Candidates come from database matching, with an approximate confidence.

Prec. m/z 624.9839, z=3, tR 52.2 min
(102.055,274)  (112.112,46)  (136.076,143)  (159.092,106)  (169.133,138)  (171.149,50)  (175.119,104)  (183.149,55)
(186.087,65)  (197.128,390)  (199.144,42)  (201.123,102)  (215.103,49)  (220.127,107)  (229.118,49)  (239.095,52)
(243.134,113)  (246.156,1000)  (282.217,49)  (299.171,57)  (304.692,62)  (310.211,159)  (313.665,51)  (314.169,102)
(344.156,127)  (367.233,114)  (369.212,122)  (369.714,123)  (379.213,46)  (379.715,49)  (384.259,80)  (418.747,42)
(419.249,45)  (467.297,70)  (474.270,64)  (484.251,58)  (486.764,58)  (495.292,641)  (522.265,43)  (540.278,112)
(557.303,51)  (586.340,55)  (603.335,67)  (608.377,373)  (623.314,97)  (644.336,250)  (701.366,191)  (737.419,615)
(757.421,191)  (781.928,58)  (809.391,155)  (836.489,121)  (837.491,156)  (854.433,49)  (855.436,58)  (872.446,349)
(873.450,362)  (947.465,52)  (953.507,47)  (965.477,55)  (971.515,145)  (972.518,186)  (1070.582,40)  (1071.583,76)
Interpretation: [+229.1629]-DAGLDYTVWTEAFR
Probability: 90%
Formula: C83[13C]4H126N19[15N]O26 | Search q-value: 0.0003 | Protein: FAD-dependent oxidoreductase (E8L03_11030, A0ABX6NGM8) | Position in protein: 366-379 | Order taken from the database: D1-L4, Y6-T7, E11-F13
Fragment assignments: imm(E) = 102.055, imm(Y) = 136.076, imm(W) = 159.092, y1 = 175.119, y4 = 522.265, b4 = 586.340, y5 = 623.314, b5 = 701.366, y6 = 809.391, b7-H2O = 947.465, b7 = 965.477

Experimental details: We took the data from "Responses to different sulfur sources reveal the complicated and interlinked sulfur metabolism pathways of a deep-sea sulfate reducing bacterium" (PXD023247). Organism of origin: Oceanidesulfovibrio marinus. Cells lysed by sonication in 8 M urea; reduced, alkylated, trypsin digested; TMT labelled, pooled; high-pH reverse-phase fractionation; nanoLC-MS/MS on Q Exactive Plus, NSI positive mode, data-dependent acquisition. Experimental condition: run type: fraction series; strain: CS1; material: cells. Proteins were cut into peptides with trypsin. The peptide ions were fragmented by HCD; the mass spectrometer was Q Exactive Plus.